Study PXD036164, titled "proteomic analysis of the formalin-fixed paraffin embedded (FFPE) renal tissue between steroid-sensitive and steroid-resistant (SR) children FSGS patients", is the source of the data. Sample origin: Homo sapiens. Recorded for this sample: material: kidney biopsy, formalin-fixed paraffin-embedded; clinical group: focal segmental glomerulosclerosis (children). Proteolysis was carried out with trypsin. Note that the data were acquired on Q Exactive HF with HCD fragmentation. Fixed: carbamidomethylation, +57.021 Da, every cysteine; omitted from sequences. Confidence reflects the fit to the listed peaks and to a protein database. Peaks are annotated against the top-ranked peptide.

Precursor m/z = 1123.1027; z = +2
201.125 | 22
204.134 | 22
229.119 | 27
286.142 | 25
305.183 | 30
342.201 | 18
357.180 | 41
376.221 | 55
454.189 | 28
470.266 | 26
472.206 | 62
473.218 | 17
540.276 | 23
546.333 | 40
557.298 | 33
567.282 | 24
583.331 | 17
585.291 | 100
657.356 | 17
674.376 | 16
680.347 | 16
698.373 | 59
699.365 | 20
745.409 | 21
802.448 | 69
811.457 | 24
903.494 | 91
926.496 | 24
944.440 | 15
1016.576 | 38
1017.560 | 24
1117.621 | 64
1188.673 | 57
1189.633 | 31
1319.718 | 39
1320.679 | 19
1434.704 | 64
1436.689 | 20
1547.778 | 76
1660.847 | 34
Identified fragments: b6 585.291; y10 903.494; y9 802.448; y12 1117.621; y15 1434.704; b5 472.206; b7 698.373; y13 1188.673; y4 376.221; b4 357.180; y6 546.333; y14 1319.718; y11 1016.576; a6 557.298; y3 305.183; b5-H2O 454.189; b2 229.119; b3 286.142; b9 926.496; b8 811.457; b6-H2O 567.282; y2 204.134; a2 201.125; y8 745.409; internal-DII 342.201; y7-NH3 657.356; y7 674.376
Putative peptide: DLGADIILDMATLTGAQGIATGK - 0.99
Mods: none | Intensity explained: 77% | Bonds covered: 19 of 22 | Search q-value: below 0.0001 | Protein: Probable aminopeptidase NPEPL1 (NPEPL1, Q8NDH3) | Location: 359-381 | Neutral mass: 2244.191 Da